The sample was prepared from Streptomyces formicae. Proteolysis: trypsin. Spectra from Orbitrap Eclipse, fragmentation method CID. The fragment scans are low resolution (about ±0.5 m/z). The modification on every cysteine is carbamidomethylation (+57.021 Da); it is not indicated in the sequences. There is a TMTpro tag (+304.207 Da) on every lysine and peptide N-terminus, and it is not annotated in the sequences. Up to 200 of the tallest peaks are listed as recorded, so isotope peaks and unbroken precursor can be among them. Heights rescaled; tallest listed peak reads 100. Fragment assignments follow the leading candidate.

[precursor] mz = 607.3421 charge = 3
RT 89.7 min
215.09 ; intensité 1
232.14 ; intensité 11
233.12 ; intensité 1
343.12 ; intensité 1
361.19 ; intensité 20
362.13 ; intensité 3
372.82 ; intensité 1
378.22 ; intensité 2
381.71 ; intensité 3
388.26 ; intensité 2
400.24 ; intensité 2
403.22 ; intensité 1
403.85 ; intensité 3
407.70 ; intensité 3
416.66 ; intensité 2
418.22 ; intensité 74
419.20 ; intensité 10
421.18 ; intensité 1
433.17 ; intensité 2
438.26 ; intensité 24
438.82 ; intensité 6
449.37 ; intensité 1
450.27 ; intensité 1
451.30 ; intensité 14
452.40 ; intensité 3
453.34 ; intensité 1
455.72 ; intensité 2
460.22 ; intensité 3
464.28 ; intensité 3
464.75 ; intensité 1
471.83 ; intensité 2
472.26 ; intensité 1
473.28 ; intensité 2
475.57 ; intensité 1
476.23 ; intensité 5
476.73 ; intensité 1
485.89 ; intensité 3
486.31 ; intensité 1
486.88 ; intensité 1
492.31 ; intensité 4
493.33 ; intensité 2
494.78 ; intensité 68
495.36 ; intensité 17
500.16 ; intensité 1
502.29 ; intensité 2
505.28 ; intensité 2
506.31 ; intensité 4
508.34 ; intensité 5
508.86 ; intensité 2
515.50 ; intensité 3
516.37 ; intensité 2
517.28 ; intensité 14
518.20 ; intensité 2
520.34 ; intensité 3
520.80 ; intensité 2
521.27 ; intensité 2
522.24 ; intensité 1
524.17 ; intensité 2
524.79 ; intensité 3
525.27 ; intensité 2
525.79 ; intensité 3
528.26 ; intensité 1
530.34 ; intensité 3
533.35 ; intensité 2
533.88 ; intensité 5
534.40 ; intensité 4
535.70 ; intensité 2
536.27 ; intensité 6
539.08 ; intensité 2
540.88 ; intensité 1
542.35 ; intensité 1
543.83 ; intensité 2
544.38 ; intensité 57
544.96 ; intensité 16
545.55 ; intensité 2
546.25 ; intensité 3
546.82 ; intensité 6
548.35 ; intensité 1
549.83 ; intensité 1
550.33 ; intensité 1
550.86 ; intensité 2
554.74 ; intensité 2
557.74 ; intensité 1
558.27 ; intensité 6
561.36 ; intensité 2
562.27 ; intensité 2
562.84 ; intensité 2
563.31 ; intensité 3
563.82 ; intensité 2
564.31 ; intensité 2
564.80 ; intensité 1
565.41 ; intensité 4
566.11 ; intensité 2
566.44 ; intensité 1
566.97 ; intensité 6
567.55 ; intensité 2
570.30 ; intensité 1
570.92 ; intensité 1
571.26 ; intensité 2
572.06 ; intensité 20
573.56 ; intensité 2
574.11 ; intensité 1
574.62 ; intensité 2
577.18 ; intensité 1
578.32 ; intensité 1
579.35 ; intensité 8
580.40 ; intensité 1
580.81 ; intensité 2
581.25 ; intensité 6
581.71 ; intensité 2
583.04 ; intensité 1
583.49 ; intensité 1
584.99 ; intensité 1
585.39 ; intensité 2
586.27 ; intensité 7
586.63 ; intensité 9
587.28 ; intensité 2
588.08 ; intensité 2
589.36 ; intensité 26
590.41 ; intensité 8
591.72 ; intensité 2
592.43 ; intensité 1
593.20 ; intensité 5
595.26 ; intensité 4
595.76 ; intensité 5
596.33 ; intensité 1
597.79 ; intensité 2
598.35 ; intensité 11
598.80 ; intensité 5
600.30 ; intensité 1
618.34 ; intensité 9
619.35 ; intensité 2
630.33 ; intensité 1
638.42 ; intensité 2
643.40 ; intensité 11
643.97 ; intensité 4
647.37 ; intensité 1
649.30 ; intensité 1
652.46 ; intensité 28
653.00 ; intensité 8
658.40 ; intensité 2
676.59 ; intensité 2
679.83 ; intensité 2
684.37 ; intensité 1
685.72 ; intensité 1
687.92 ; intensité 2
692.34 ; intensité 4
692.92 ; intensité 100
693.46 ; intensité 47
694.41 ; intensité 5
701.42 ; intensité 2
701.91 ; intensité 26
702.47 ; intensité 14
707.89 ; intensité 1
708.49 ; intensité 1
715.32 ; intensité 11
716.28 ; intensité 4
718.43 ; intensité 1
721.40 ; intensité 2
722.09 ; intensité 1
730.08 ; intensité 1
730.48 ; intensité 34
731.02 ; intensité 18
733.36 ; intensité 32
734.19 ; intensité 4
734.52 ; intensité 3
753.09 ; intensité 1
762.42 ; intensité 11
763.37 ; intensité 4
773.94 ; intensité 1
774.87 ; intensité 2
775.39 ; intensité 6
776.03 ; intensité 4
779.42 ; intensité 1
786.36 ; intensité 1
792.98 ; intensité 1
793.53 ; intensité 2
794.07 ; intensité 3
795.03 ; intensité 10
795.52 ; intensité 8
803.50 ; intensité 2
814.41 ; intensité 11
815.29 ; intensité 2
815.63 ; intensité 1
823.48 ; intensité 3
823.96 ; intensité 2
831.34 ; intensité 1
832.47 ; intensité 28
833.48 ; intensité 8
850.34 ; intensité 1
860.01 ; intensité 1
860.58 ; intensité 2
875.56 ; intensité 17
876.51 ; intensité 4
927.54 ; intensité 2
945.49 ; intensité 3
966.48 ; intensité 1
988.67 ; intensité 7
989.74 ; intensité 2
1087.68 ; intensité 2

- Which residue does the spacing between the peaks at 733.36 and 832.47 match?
  The gap comes to 99.11. The residue that fits is valine (V), residue mass 99.07.

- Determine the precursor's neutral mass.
  That works out to 1819.004 Da: (m/z − 1.00728) × 3.

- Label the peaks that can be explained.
  232.14 = y2 +GR; 361.19 = y3 +E; 418.22 = y4 +G; 517.28 = y5 +V; 618.34 = y6 +T; 733.36 = y7 +D; 832.47 = y8 +V; 945.49 = y9 +L; 534.40 = b2 +QT; 762.42 = b4 +LD; 875.56 = b5 +L; 438.26 = b5(2+); 988.67 = b6 +L; 494.78 = b6(2+); 1087.68 = b7 +V; 544.38 = b7(2+); 652.46 = b9(2+) +DT; 701.91 = b10(2+) +V; 730.48 = b11(2+) +G; 795.03 = b12(2+) +E; 715.32 = y7-18; 643.40 = b9-18(2+); 692.92 = b10-18(2+); 506.31 = a2; 814.41 = b13-18(2+) or y8-18; 362.13 = y3 iso1; 419.20 = y4 iso1; 518.20 = y5 iso1; 619.35 = y6 iso1; 716.28 = y7-18 iso1; 734.19 = y7 iso1; 763.37 = b4 iso1; 833.48 = y8 iso1; 876.51 = b5 iso1; 989.74 = b6 iso1

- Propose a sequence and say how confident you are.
  QTLDLLVDTVGEGR - very strong, 99%

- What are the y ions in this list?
  y2, y3, y4, y5, y6, y7, y8 and y9.

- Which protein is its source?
  Probable endonuclease 4 (nfo, A0A291Q676), residues 220 to 233.